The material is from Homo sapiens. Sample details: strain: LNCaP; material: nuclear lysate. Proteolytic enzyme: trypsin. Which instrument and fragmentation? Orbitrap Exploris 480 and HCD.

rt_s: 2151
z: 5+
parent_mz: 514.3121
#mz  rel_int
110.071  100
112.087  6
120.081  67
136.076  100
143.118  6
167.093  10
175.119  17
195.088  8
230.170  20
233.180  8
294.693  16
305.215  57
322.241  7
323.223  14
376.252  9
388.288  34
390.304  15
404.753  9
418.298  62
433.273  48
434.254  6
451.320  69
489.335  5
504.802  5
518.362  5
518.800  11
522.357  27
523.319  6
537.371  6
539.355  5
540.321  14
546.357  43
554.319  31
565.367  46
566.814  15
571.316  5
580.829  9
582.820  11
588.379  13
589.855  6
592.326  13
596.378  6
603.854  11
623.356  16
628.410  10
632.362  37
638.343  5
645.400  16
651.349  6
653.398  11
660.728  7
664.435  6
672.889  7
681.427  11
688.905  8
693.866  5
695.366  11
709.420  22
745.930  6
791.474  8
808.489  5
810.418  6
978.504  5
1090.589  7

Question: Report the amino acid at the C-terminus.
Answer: Lysine, i.e. K.

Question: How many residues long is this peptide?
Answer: Its length is 15 residues.

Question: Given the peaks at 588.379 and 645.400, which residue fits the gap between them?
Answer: The difference is 57.021, which corresponds to glycine (G), residue mass 57.021.

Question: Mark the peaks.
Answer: 451.320 y1, 588.379 y2, 294.693 y2^2, 645.400 y3, 539.355 y4^2, 596.378 y5^2, 681.427 y7^2, 376.252 b1, 489.335 b2, 323.223 b3^2, 404.753 b4^2, 518.800 b6^2, 554.319 b7^2, 603.854 b8^2, 632.362 b9^2, 688.905 b10^2, 745.930 b11^2, 660.728 b13^3, 628.410 b3-NH3, 791.474 b4-NH3, 623.356 b9-H2O^2, 167.093 internal-GH-CO, 195.088 internal-GH, 110.071 imm(H), 112.087 imm(R-NH3), 136.076 imm(Y), 305.215 whole tag

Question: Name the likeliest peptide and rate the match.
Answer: [+304.2071]-ALRYPMAVGLNK[+304.2071]GHK[+304.2071], probability 99%

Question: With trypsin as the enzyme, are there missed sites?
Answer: The enzyme failed to cut after R3 and K12, giving a count of 2.